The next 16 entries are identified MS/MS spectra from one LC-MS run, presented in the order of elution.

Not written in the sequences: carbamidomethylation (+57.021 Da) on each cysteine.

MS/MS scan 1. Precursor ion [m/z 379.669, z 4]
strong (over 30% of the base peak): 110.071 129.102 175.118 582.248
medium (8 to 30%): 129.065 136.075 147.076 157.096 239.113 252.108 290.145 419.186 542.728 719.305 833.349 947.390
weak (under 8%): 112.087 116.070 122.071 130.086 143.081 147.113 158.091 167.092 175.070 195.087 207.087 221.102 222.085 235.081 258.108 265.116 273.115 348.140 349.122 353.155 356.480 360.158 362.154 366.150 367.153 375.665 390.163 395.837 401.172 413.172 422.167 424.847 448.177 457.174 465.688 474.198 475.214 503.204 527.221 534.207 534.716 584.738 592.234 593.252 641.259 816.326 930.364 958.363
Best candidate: GVSSTHNNHYEDR
Posterior probability: 0.99
Lower-ranked matches: none
Intensity explained: 82% | Protein: Reverse transcriptase domain-containing protein (MEDL_23774, A0A8S3RN44)
Fragment assignments: [(110.071, "imm(H)"), (112.087, "imm(R-NH3)"), (129.102, "a2"), (136.075, "imm(Y)"), (147.076, "internal-SS-CO"), (157.096, "b2"), (158.091, "y1-NH3"), (175.070, "internal-SS"), (175.118, "y1"), (221.102, "internal-TH-H2O"), (239.113, "internal-TH"), (252.108, "internal-HN"), (273.115, "y2-NH3"), (290.145, "y2"), (353.155, "internal-THN"), (360.158, "y5^2"), (362.154, "y8^3"), (366.150, "internal-HNN"), (395.837, "y9^3"), (401.172, "y3-H2O"), (413.172, "internal-SSTH"), (419.186, "y3"), (424.847, "y10^3"), (465.688, "y7-NH3^2"), (474.198, "y7^2"), (503.204, "internal-HNNH"), (542.728, "y8^2"), (582.248, "y4"), (584.738, "y9-NH3^2"), (593.252, "y9^2"), (719.305, "y5"), (816.326, "y6-NH3"), (833.349, "y6"), (930.364, "y7-NH3"), (947.390, "y7")]

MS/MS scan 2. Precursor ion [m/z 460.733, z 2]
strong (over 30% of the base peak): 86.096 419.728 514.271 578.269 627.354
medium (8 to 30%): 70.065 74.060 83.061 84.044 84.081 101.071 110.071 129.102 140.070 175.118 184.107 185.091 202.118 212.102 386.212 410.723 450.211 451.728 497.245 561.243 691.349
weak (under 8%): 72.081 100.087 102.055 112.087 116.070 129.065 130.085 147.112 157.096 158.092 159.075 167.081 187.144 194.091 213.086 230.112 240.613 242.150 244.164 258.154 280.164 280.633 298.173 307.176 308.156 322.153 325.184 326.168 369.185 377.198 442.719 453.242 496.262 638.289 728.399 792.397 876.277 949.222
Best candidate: QTIQQM[+15.9949]R
Posterior probability: 0.99
Lower-ranked matches: none
Intensity explained: 61% | Protein: Glycogen [starch] synthase (MEDL_19582, A0A8S3RBC4)
Fragment assignments: [(74.060, "imm(T)"), (84.044, "imm(Q-NH3)"), (86.096, "imm(L/I)"), (101.071, "a1"), (112.087, "imm(R-NH3)"), (158.092, "y1-NH3"), (175.118, "y1"), (202.118, "a2"), (212.102, "b2-H2O"), (213.086, "b2-NH3"), (230.112, "b2"), (258.154, "y2-CH4SO"), (322.153, "y2"), (325.184, "b3-H2O"), (326.168, "b3-NH3"), (386.212, "y3-CH4SO"), (450.211, "y3"), (451.728, "precursor-H2O^2"), (453.242, "b4-H2O"), (514.271, "y4-CH4SO"), (561.243, "y4-NH3"), (578.269, "y4"), (627.354, "y5-CH4SO"), (691.349, "y5"), (728.399, "y6-CH4SO"), (792.397, "y6")]

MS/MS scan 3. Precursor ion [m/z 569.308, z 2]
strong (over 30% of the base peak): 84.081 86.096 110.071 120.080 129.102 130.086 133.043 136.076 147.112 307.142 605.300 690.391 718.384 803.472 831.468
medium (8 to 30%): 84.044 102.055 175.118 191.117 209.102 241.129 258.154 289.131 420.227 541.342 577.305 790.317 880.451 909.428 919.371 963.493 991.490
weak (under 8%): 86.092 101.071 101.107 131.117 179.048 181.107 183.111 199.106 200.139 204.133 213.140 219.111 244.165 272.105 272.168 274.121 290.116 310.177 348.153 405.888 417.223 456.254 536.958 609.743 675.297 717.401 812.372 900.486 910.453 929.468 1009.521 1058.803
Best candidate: TRPSYILCK
Posterior probability: 0.99
Lower-ranked matches: none
Intensity explained: 68% | Protein: Transglutaminase-like domain-containing protein (MEDL_2369, A0A8S3PUC9)
Fragment assignments: [(84.081, "imm(K-NH3)"), (86.096, "imm(L/I)"), (101.107, "imm(K)"), (129.102, "y1-H2O"), (130.086, "y1-NH3"), (133.043, "imm(C(cam))"), (136.076, "imm(Y)"), (147.112, "y1"), (241.129, "b2-NH3"), (258.154, "b2"), (274.121, "internal-LC"), (289.131, "y2-H2O"), (290.116, "y2-NH3"), (307.142, "y2"), (348.153, "internal-PSY"), (420.227, "y3"), (577.305, "a5"), (605.300, "b5"), (690.391, "a6"), (718.384, "b6"), (803.472, "a7"), (831.468, "b7"), (880.451, "y7"), (991.490, "b8")]

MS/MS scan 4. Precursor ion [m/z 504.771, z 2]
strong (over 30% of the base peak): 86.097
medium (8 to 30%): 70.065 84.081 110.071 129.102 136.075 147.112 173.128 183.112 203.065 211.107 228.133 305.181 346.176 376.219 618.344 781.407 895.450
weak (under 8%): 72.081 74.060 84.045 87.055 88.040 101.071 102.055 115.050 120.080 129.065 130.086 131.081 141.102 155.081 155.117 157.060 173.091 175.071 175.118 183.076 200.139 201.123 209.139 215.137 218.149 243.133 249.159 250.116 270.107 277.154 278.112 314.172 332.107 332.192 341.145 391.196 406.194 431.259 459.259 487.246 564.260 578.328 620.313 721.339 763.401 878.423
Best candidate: INYIEASAK
Posterior probability: 0.99
Lower-ranked matches: none
Intensity explained: 68% | Protein: RRAS2 (MEDL_10240, A0A8S3QG56)
Fragment assignments: [(84.045, "imm(E-H2O)"), (84.081, "imm(K-NH3)"), (86.097, "imm(L/I)"), (87.055, "imm(N)"), (102.055, "imm(E)"), (129.102, "y1-H2O"), (130.086, "y1-NH3"), (136.075, "imm(Y)"), (147.112, "y1"), (200.139, "a2"), (201.123, "y2-NH3"), (211.107, "b2-NH3"), (215.137, "internal-IE-CO"), (218.149, "y2"), (228.133, "b2"), (243.133, "internal-IE"), (249.159, "internal-YI-CO"), (250.116, "internal-NY-CO"), (277.154, "internal-YI"), (278.112, "internal-NY"), (305.181, "y3"), (314.172, "internal-IEA"), (376.219, "y4"), (391.196, "b3"), (406.194, "internal-YIE"), (618.344, "y6"), (763.401, "y7-H2O"), (781.407, "y7"), (878.423, "y8-NH3"), (895.450, "y8")]

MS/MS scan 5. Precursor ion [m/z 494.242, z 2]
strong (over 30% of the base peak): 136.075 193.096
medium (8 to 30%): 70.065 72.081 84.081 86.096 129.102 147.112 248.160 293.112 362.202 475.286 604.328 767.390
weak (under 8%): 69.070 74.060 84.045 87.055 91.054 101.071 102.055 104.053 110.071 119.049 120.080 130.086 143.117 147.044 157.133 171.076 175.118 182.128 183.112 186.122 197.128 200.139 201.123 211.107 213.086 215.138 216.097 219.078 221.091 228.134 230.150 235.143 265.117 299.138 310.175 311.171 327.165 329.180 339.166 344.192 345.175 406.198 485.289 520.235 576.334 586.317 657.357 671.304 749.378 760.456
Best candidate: GYYELNTK
Posterior probability: 0.99
Lower-ranked matches: none
Intensity explained: 79% | Protein: ABC-type glutathione-S-conjugate transporter (MEDL_58074, A0A8S3UR05)
Fragment assignments: [(74.060, "imm(T)"), (84.045, "imm(E-H2O)"), (84.081, "imm(K-NH3)"), (86.096, "imm(L/I)"), (87.055, "imm(N)"), (102.055, "imm(E)"), (129.102, "y1-H2O"), (130.086, "y1-NH3"), (136.075, "imm(Y)"), (147.112, "y1"), (193.096, "a2"), (200.139, "internal-LN-CO"), (216.097, "internal-NT"), (221.091, "b2"), (228.134, "internal-LN"), (230.150, "y2-H2O"), (248.160, "y2"), (265.117, "internal-YE-CO"), (293.112, "internal-YE"), (311.171, "internal-LNT-H2O"), (329.180, "internal-LNT"), (344.192, "y3-H2O"), (345.175, "y3-NH3"), (362.202, "y3"), (406.198, "internal-YEL"), (475.286, "y4"), (520.235, "internal-YELN"), (586.317, "y5-H2O"), (604.328, "y5"), (749.378, "y6-H2O"), (767.390, "y6")]

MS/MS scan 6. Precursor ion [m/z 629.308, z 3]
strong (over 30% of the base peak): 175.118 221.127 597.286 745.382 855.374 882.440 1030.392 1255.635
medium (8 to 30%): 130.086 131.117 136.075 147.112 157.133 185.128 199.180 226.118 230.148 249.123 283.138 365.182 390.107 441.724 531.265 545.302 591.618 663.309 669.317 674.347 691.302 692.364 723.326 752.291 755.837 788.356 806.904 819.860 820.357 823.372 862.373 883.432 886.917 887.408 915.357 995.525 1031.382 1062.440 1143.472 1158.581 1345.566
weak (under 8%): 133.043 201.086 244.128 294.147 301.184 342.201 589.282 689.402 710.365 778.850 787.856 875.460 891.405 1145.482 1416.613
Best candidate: ICGGDKPYLHAEQLER
Posterior probability: 0.90
Lower-ranked matches: none
Intensity explained: 36% | Protein: ATL (MEDL_2902, A0A8S3PUR0)
Fragment assignments: [(133.043, "imm(C(cam))"), (136.075, "imm(Y)"), (175.118, "y1"), (390.107, "internal-CGGD"), (441.724, "y7^2"), (545.302, "y4"), (591.618, "y15^3"), (674.347, "y5"), (692.364, "y11^2"), (745.382, "y6"), (806.904, "y14^2"), (882.440, "y7"), (886.917, "y15^2"), (891.405, "b8"), (995.525, "y8"), (1158.581, "y9"), (1255.635, "y10")]

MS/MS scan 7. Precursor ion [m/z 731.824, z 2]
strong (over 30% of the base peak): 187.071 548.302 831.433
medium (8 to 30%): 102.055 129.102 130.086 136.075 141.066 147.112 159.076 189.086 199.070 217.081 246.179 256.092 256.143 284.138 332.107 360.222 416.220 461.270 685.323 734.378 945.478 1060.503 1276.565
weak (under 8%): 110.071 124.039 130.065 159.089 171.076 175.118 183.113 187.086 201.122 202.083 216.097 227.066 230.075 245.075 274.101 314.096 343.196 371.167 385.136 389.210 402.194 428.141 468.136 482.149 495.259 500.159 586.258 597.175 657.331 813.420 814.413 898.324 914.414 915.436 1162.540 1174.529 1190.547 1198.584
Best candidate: GESEDNPWSTNVK
Posterior probability: 0.99
Lower-ranked matches: none
Intensity explained: 86% | Protein: Vitellogenin domain-containing protein (MEDL_2889, A0A8S3PUD9)
Fragment assignments: [(102.055, "imm(E)"), (129.102, "y1-H2O"), (130.086, "y1-NH3"), (147.112, "y1"), (159.076, "a2"), (159.089, "imm(W)"), (171.076, "internal-ST-H2O"), (187.071, "b2"), (189.086, "internal-ST"), (199.070, "internal-ES-H2O"), (202.083, "internal-DN-CO"), (216.097, "internal-TN"), (217.081, "internal-ES"), (227.066, "internal-ED-H2O"), (230.075, "internal-DN"), (245.075, "internal-ED"), (246.179, "y2"), (256.092, "b3-H2O"), (256.143, "internal-PW-CO"), (274.101, "b3"), (284.138, "internal-PW"), (314.096, "internal-SED-H2O"), (332.107, "internal-SED"), (343.196, "y3-NH3"), (360.222, "y3"), (371.167, "internal-PWS"), (385.136, "b4-H2O"), (402.194, "internal-STNV"), (416.220, "y7^2"), (461.270, "y4"), (500.159, "b5-H2O"), (548.302, "y5"), (586.258, "internal-PWSTN"), (685.323, "internal-PWSTNV"), (734.378, "y6"), (813.420, "y7-H2O"), (814.413, "y7-NH3"), (831.433, "y7"), (898.324, "b8-NH3"), (945.478, "y8"), (1060.503, "y9"), (1276.565, "y11")]

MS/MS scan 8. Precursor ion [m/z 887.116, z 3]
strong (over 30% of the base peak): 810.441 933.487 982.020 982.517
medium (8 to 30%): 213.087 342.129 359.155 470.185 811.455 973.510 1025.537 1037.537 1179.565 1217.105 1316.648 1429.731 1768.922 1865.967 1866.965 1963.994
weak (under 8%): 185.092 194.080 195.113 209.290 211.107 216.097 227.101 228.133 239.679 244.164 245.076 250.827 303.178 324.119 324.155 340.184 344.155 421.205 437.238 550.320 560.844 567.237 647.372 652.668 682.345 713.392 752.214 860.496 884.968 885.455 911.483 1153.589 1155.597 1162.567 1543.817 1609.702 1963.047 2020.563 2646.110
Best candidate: VQPDEQPPPEIIYQNTPPSREPK
Posterior probability: 0.99
Lower-ranked matches: none
Intensity explained: 79% | Protein: CAV3 (MEDL_66556, A0A8S3VEB4)
Fragment assignments: [(185.092, "internal-PS"), (195.113, "internal-PP"), (211.107, "b2-NH3"), (213.087, "internal-PD"), (216.097, "internal-NT"), (227.101, "internal-PE"), (228.133, "b2"), (244.164, "y2"), (245.076, "internal-DE"), (324.119, "internal-PDE-H2O"), (324.155, "internal-PPE"), (340.184, "internal-PEI"), (342.129, "internal-PDE"), (344.155, "internal-QNT"), (421.205, "internal-PPPE"), (437.238, "internal-PPEI"), (470.185, "internal-QPDE"), (550.320, "internal-PPEII"), (567.237, "internal-PDEQP"), (647.372, "internal-PPPEII"), (713.392, "y6"), (810.441, "y7"), (884.968, "y15^2"), (911.483, "y8"), (933.487, "y16^2"), (973.510, "y17-NH3^2"), (982.020, "y17^2"), (982.517, "y17^2 isotope"), (1025.537, "y9"), (1037.537, "y18-NH3^2"), (1153.589, "y10"), (1316.648, "y11"), (1429.731, "y12"), (1768.922, "y15"), (1865.967, "y16"), (1866.965, "y16 isotope"), (1963.047, "y17")]

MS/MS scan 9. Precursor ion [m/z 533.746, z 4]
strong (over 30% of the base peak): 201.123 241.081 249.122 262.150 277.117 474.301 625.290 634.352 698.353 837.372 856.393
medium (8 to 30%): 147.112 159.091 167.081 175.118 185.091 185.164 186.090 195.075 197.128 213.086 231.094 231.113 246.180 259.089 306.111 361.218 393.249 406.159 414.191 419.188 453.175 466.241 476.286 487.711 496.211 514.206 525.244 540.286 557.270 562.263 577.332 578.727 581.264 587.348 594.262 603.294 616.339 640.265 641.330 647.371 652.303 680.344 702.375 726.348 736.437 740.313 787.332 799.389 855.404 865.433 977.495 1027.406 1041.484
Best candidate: FEEEFGSHKDDIGTM[+15.9949]FVK
Posterior probability: 0.99
Lower-ranked matches: none
Intensity explained: 35% | Protein: EMC1 (MEDL_25036, A0A8S3RR53)
Fragment assignments: [(147.112, "y1"), (197.128, "y3^2"), (246.180, "y2"), (249.122, "a2"), (277.117, "b2"), (306.111, "internal-GTM[+15.9949]"), (393.249, "y3"), (406.159, "b3"), (453.175, "internal-GTM[+15.9949]F"), (476.286, "y4-CH4SO"), (496.211, "internal-HKDD"), (540.286, "y4"), (577.332, "y5-CH4SO"), (634.352, "y6-CH4SO"), (641.330, "y5"), (680.344, "y6-H2O"), (698.353, "y6"), (799.389, "y14^2"), (977.495, "y9-CH4SO"), (1041.484, "y9")]

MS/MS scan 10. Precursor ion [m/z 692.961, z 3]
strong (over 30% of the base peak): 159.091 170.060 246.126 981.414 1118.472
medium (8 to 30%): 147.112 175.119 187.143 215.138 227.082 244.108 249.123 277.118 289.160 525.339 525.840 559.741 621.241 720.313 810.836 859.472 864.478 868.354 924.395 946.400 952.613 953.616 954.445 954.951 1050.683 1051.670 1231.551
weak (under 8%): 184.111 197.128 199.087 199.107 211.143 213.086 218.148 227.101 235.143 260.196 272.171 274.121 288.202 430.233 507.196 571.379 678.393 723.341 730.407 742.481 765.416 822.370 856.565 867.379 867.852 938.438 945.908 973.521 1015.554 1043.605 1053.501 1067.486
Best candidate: WGVNDNCIHGGFVNCGDR
Posterior probability: 0.99
Lower-ranked matches: none
Intensity explained: 47%
Fragment assignments: [(159.091, "imm(W)"), (175.119, "y1"), (244.108, "b2"), (246.126, "internal-CI-CO"), (274.121, "internal-CI"), (507.196, "y4"), (559.741, "y10^2"), (621.241, "y5"), (720.313, "y6"), (810.836, "y14^2"), (867.379, "y7"), (867.852, "y15^2"), (924.395, "y8"), (945.908, "y17^2"), (981.414, "y9"), (1118.472, "y10"), (1231.551, "y11")]

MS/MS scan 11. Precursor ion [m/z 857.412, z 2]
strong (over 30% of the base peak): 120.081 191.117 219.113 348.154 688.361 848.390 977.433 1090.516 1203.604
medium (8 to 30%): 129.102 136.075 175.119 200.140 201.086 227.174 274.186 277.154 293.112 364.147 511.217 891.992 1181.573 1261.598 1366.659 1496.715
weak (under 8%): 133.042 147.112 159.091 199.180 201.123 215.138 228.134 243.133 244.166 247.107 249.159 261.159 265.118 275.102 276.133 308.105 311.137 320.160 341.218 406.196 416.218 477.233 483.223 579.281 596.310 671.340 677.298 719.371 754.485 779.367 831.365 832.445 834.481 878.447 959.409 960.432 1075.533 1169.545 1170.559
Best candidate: FAEYLLECPTSEVR
Posterior probability: 0.99
Lower-ranked matches: none
Intensity explained: 80%
Fragment assignments: [(120.081, "imm(F)"), (133.042, "imm(C(cam))"), (136.075, "imm(Y)"), (175.119, "y1"), (191.117, "a2"), (199.180, "internal-LL-CO"), (201.086, "internal-AE"), (215.138, "internal-LE-CO"), (219.113, "b2"), (227.174, "internal-LL"), (243.133, "internal-LE"), (249.159, "internal-YL-CO"), (265.118, "internal-EY-CO"), (274.186, "y2"), (275.102, "internal-EY-H2O"), (277.154, "internal-YL"), (293.112, "internal-EY"), (320.160, "a3"), (348.154, "b3"), (364.147, "internal-AEY"), (406.196, "internal-EYL"), (477.233, "internal-AEYL"), (483.223, "a4"), (511.217, "b4"), (671.340, "y6-NH3"), (688.361, "y6"), (719.371, "b6-H2O"), (831.365, "y7-NH3"), (848.390, "y7"), (977.433, "y8"), (1090.516, "y9"), (1203.604, "y10"), (1366.659, "y11")]

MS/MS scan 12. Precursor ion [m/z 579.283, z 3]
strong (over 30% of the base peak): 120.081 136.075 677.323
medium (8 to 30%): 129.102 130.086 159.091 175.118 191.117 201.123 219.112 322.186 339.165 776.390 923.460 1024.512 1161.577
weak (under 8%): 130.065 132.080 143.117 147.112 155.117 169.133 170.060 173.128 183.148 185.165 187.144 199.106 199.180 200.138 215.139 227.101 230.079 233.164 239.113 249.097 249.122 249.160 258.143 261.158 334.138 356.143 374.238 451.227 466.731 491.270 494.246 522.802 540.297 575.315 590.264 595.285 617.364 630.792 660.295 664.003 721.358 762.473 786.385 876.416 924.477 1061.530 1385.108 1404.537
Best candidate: FADLQHTFVPEEFR
Posterior probability: 0.99
Lower-ranked matches: none
Intensity explained: 54%
Fragment assignments: [(120.081, "imm(F)"), (175.118, "y1"), (191.117, "a2"), (199.106, "internal-PE-CO"), (219.112, "b2"), (227.101, "internal-PE"), (239.113, "internal-HT"), (249.122, "internal-TF"), (322.186, "y2"), (334.138, "b3"), (339.165, "y5^2"), (356.143, "internal-PEE"), (451.227, "y3"), (660.295, "y5-NH3"), (677.323, "y5"), (776.390, "y6"), (923.460, "y7"), (1024.512, "y8")]

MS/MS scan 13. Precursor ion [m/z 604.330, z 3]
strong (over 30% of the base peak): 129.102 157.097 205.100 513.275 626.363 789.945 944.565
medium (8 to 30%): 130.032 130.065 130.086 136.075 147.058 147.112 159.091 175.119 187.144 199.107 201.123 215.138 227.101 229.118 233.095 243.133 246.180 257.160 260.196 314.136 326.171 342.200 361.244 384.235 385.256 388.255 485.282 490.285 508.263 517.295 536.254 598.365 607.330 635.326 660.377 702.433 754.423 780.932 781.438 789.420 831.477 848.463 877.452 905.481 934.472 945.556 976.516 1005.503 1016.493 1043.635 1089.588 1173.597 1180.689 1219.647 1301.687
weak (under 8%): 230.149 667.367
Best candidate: TMAGGVNHVIEVLETIK
Posterior probability: 0.99
Lower-ranked matches: none
Intensity explained: 35% | Protein: PrlC (MEDL_62017, A0A8S3UXM1)
Fragment assignments: [(129.102, "y1-H2O"), (130.086, "y1-NH3"), (147.112, "y1"), (205.100, "a2"), (233.095, "b2"), (260.196, "y2"), (342.200, "internal-VIE"), (361.244, "y3"), (490.285, "y4"), (702.433, "y6"), (754.423, "y14^2"), (780.932, "y15-H2O^2"), (781.438, "y15-NH3^2"), (789.945, "y15^2"), (831.477, "y7"), (944.565, "y8"), (1043.635, "y9"), (1180.689, "y10")]

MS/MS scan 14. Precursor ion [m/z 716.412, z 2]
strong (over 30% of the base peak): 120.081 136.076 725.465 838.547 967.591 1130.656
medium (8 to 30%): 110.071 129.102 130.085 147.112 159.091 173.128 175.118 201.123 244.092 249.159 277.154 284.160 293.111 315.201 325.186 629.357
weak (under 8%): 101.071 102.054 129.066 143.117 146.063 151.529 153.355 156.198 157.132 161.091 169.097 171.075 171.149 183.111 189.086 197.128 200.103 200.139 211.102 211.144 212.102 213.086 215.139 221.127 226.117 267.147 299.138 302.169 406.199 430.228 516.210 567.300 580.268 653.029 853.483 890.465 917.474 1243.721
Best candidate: TSLYEIPNLILR
Posterior probability: 0.99
Lower-ranked matches: none
Intensity explained: 58% | Protein: TGM1 (MEDL_25319, A0A8S3RWN7)
Fragment assignments: [(102.054, "imm(E)"), (136.076, "imm(Y)"), (161.091, "a2"), (171.075, "b2-H2O"), (173.128, "internal-SL-CO"), (175.118, "y1"), (183.111, "internal-SL-H2O"), (189.086, "b2"), (201.123, "internal-SL"), (211.144, "internal-IP"), (212.102, "internal-PN"), (249.159, "internal-LY-CO"), (277.154, "internal-LY"), (284.160, "b3-H2O"), (293.111, "internal-YE"), (302.169, "b3"), (325.186, "internal-IPN"), (725.465, "y6"), (838.547, "y7"), (967.591, "y8"), (1130.656, "y9")]

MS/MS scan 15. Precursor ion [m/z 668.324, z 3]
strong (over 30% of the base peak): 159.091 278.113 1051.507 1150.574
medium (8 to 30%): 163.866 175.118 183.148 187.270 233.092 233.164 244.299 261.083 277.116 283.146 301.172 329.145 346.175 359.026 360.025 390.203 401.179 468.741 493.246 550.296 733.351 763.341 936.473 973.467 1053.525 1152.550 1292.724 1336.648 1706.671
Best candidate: YNLFEWVDEEKVFER
Posterior probability: 0.99
Lower-ranked matches: none
Intensity explained: 61% | Protein: Uridylate-specific endoribonuclease (MEDL_32961, A0A8S3SFS2)
Fragment assignments: [(159.091, "imm(W)"), (175.118, "y1"), (261.083, "b2-NH3"), (277.116, "internal-FE"), (278.113, "b2"), (390.203, "internal-LFE"), (401.179, "internal-WVD"), (468.741, "y7^2"), (550.296, "y4"), (733.351, "y11^2"), (936.473, "y7"), (1051.507, "y8"), (1150.574, "y9"), (1336.648, "y10")]

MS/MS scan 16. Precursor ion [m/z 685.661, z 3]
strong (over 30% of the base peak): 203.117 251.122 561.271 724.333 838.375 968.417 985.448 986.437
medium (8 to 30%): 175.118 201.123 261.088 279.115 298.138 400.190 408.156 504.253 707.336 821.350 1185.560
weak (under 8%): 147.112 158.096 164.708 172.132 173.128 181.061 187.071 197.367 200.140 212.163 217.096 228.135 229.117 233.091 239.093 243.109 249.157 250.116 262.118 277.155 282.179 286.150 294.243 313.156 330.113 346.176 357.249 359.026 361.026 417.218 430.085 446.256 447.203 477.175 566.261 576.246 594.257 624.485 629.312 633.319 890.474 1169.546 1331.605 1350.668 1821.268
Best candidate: FMESVIYSLFNYGSNQR
Posterior probability: 0.99
Lower-ranked matches: none
Intensity explained: 70% | Protein: Ras GTPase-activating-like protein IQGAP1,Ras GTPase-activating-like protein IQGAP3,Ras GTPase-activating-like protein IQGAP2 (MEDL_30399, A0A8S3S8P5)
Fragment assignments: [(173.128, "internal-SL-CO"), (175.118, "y1"), (201.123, "internal-SL"), (243.109, "internal-NQ"), (249.157, "internal-IY-CO"), (251.122, "a2"), (261.088, "internal-ME"), (262.118, "internal-FN"), (277.155, "internal-IY"), (279.115, "b2"), (286.150, "y2-NH3"), (400.190, "y3-NH3"), (408.156, "b3"), (417.218, "y3"), (477.175, "b4-H2O"), (504.253, "y4"), (561.271, "y5"), (566.261, "a5"), (576.246, "b5-H2O"), (594.257, "b5"), (707.336, "b6"), (724.333, "y6"), (821.350, "y7-NH3"), (838.375, "y7"), (968.417, "y8-NH3"), (985.448, "y8"), (1185.560, "y10"), (1331.605, "y11-NH3")]

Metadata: The specimen is from Mytilus edulis. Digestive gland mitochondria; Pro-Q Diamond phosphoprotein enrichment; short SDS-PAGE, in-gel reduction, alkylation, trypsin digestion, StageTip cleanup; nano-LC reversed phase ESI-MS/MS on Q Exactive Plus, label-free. Digestion enzyme: trypsin.